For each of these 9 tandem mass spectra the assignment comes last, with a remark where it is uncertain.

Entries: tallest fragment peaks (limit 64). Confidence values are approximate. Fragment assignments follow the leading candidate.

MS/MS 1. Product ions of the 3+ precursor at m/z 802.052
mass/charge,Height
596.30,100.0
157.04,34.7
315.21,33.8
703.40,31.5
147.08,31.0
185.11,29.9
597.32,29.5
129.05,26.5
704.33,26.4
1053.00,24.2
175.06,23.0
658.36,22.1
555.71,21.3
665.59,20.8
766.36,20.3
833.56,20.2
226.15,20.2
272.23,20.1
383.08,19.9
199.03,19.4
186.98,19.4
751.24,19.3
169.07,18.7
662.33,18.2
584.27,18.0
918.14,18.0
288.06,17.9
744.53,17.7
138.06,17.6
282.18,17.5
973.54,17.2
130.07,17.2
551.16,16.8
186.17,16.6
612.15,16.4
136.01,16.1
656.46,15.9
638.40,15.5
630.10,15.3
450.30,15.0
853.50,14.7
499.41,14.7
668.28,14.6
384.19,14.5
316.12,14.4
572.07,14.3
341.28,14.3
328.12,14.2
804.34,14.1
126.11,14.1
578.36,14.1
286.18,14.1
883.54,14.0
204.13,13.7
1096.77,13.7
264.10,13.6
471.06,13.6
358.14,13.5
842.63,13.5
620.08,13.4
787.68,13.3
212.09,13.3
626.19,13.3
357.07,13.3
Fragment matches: none
Assignment: no reliable match

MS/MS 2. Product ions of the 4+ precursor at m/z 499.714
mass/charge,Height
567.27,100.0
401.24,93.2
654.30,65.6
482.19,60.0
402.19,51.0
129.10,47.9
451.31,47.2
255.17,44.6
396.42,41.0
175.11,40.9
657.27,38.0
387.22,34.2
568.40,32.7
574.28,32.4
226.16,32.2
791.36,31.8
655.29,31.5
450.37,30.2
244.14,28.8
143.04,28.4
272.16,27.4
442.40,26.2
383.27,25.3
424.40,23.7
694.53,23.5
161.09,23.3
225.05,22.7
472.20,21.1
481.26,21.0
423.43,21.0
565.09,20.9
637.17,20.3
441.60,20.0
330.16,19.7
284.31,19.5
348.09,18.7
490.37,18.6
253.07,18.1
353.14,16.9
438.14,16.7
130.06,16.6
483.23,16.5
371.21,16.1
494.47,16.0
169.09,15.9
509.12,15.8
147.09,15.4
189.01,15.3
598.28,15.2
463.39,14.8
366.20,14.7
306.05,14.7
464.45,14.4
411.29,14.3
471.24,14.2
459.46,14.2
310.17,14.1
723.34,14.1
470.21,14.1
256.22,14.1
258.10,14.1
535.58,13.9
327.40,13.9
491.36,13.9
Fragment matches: none
Assignment: unknown

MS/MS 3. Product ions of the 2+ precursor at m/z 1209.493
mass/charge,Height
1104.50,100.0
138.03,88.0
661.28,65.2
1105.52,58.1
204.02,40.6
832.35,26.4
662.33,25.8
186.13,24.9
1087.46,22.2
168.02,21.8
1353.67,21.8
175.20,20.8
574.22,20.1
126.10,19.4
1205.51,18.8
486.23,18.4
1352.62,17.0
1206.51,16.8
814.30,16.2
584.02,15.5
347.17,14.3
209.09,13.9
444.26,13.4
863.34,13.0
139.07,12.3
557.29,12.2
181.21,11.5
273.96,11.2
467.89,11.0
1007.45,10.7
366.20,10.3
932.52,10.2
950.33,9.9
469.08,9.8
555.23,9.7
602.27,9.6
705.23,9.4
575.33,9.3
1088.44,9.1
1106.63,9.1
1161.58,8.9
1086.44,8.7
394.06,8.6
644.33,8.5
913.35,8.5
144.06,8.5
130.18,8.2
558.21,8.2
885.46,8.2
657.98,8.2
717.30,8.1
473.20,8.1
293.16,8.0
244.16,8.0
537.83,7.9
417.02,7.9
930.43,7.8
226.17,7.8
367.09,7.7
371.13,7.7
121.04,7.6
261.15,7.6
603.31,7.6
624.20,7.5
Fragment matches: none
Assignment: unassigned

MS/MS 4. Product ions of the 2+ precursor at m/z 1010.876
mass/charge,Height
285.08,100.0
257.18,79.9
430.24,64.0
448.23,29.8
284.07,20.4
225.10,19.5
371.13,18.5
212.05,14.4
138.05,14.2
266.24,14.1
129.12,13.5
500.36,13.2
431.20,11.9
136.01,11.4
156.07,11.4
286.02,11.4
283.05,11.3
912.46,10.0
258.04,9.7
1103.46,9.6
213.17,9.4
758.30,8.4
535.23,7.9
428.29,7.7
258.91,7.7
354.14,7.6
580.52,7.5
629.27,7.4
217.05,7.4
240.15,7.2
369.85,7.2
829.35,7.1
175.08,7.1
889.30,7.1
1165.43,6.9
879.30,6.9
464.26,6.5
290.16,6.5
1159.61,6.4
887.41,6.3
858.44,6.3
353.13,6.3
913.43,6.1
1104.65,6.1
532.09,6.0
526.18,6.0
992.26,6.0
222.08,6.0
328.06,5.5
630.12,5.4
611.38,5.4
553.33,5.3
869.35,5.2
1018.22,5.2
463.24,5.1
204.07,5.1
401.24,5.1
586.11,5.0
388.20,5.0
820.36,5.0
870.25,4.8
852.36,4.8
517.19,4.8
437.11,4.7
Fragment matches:
b2+: 285.08
a2+: 257.18
b3-H2O+: 430.24
b3+: 448.23
y2+: 284.07
y3+: 371.13
y2-H2O+: 266.24
y1-H2O+: 129.12
y4+: 500.36
b3-H2O+ 13C: 431.20
immonium Y: 136.01
y9+: 1103.46
y6+: 758.30
b4+: 535.23
y3-NH3+: 354.14
y5+: 629.27
b10-H3PO4+: 1165.43
y7+: 887.41
y3-H2O+: 353.13
y9+ 13C: 1104.65
b7-H3PO4+: 820.36
b4-H2O+: 517.19
Assignment: HFYSS[Phospho]SESEEEEESHK, 50%; HFYSSS[Phospho]ESEEEEESHK, 35%; HFYS[Phospho]SSESEEEEESHK, 15%
Protein match: SH3-containing GRB2-like protein 3-interacting protein 1 (Sgip1, Q8VD37)

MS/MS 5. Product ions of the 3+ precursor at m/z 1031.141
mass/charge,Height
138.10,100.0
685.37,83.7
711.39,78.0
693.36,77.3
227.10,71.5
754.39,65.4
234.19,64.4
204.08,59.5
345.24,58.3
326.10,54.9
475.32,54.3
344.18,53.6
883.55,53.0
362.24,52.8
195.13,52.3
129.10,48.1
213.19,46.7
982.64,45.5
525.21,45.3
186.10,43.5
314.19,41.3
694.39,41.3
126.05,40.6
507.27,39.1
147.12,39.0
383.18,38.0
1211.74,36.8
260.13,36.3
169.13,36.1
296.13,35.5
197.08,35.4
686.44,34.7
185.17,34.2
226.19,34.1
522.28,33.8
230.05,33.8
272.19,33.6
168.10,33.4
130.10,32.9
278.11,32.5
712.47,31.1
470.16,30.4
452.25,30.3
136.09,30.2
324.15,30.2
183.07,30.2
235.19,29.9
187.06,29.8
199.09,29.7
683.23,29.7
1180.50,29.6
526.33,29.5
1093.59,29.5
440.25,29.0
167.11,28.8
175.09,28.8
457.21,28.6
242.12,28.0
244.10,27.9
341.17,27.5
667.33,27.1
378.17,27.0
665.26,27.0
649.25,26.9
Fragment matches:
y6+: 685.37
b6+: 711.39
b6-H2O+: 693.36
y2+: 234.19
y4+: 475.32
y8-H3PO4+: 883.55
y3+: 362.24
b2+: 195.13
y1-H2O+: 129.10
b5+: 525.21
b6-H2O+ 13C: 694.39
b5-H2O+: 507.27
y1+: 147.12
y11-H3PO4+: 1211.74
b3+: 296.13
y6+ 13C: 686.44
b3-H2O+: 278.11
b6+ 13C: 712.47
b11-H2O+: 1180.50
y20-H3PO4++ or b10-H2O+: 1093.59
a2+: 167.11
y4-H2O+: 457.21
Assignment: GHTQTWPDTSSPEVMQTQVES[Phospho]PLLQSK, 99%
Modifications: phosphorylation on S21; Protein match: Serine/arginine repetitive matrix protein 2 (Srrm2, Q8BTI8); Residues whose order the peaks leave open: G1-H2, Q4-T5, P7-S21, P22-L23

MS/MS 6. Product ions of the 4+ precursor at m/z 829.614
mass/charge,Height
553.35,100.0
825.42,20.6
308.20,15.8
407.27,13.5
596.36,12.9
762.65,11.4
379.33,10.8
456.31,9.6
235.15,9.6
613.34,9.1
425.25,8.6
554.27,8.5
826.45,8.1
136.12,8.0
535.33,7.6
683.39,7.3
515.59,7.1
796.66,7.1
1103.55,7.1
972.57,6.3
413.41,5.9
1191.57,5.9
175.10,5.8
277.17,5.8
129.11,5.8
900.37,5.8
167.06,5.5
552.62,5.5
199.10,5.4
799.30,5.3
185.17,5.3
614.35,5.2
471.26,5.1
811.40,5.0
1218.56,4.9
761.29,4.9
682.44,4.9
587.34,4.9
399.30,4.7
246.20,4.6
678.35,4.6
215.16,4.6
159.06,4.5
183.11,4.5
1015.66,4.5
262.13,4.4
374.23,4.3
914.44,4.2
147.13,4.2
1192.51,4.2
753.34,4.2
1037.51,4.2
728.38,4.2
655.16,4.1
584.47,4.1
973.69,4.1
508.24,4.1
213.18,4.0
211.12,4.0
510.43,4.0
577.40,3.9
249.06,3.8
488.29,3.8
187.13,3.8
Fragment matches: none
Assignment: no confident match

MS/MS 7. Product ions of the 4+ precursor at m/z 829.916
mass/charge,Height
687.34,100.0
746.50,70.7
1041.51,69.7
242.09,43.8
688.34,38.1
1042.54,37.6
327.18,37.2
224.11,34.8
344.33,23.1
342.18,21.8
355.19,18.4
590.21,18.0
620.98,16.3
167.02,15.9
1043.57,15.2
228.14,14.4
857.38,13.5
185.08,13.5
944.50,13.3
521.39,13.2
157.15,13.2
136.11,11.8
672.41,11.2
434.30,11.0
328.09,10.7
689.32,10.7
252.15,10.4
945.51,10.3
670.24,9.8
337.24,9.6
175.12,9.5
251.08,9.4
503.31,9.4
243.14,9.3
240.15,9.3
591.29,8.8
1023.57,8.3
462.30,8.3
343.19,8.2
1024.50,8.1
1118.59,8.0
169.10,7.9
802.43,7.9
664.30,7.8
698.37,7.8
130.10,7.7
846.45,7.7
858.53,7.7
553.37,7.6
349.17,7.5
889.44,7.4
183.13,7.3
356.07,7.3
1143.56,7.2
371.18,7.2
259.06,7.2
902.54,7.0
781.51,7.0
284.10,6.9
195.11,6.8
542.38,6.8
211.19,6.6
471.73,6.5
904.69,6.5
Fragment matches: none
Assignment: unidentified

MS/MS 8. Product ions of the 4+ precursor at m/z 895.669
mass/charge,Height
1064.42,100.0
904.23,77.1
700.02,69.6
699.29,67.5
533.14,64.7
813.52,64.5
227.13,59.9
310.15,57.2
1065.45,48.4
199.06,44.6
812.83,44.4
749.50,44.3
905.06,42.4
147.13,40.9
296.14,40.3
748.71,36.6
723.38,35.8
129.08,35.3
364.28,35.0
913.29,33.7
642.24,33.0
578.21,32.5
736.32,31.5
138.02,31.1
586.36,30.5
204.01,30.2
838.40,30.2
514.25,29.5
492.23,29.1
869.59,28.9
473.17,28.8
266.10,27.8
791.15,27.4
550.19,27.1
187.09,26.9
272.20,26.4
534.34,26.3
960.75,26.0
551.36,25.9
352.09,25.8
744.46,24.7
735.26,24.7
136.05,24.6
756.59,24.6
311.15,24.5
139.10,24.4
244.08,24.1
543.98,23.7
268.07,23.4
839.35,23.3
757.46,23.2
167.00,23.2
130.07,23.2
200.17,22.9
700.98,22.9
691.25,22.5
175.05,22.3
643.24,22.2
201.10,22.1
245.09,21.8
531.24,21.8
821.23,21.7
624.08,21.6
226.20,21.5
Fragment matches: none
Assignment: unassigned

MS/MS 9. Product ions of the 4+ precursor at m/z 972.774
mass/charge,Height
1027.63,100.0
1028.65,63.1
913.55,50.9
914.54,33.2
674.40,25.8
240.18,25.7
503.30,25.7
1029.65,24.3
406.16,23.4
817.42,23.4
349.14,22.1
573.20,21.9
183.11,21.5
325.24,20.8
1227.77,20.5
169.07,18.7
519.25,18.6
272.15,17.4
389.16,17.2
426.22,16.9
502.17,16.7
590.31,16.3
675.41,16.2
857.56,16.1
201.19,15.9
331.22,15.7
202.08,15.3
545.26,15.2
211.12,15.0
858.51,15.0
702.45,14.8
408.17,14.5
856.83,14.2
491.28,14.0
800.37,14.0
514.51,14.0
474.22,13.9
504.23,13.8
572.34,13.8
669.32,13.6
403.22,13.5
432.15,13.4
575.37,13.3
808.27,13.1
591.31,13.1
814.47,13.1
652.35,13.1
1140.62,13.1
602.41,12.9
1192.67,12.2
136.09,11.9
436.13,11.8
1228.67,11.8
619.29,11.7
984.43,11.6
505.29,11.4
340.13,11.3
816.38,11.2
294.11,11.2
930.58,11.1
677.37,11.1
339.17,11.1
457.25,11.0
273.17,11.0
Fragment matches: none
Assignment: not identified

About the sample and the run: This sample is of Mus musculus origin. Analysis was carried out on Orbitrap Fusion Lumos. Fragment m/z values are accurate only to about 0.5.